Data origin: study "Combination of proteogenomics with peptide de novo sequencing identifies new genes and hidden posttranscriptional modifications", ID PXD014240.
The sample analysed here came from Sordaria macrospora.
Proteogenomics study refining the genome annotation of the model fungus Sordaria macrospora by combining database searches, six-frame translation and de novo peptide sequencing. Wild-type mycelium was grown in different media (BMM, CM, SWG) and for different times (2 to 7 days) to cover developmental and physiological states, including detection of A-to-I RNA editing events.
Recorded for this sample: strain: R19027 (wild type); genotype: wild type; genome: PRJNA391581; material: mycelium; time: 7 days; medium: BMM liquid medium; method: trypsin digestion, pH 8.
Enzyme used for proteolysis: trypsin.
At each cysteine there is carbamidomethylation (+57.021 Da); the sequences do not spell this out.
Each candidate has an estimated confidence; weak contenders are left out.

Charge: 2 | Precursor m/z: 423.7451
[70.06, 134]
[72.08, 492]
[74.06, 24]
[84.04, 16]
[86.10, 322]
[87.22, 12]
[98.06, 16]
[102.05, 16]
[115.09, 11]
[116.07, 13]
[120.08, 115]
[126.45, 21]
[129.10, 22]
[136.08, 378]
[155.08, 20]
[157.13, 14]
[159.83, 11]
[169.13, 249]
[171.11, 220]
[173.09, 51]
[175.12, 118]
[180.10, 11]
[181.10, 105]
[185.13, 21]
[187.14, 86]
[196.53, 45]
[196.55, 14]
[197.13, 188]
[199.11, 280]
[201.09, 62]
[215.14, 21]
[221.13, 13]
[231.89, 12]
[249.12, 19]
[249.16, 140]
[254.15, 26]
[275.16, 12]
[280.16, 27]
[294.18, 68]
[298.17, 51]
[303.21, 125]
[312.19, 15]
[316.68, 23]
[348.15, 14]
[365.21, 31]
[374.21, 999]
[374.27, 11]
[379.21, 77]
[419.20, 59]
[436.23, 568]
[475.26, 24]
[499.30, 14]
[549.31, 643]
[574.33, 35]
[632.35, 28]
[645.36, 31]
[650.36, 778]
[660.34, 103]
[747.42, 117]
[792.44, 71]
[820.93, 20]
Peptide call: VPTLGGFR [very strong]
Elemental formula: C39H63N11O10
Mass error: -0.3 ppm
Cleavages seen: 6 of 7
From protein: Uncharacterized protein (SMACR_03622, A0A8S9A2C8)
Location: 40-47
Protein's organism: Sordaria macrospora
Peak labels: 72.08 = immonium V, 74.06 = immonium T, 86.10 = immonium L/I, 120.08 = immonium F, 169.13 = a2, 171.11 = int. LG, 175.12 = y1, 181.10 = int. PT-H2O, 187.14 = int. TL-CO, 197.13 = b2, 199.11 = int. PT, 215.14 = int. TL, 275.16 = y5(2+), 280.16 = b3-H2O, 294.18 = int. PTL-H2O, 298.17 = b3, 312.19 = int. PTL, 316.68 = y6-H2O(2+), 365.21 = y7-H2O(2+), 374.21 = y7(2+), 379.21 = y3, 419.20 = y4-NH3, 436.23 = y4, 549.31 = y5, 632.35 = y6-H2O, 650.36 = y6, 747.42 = y7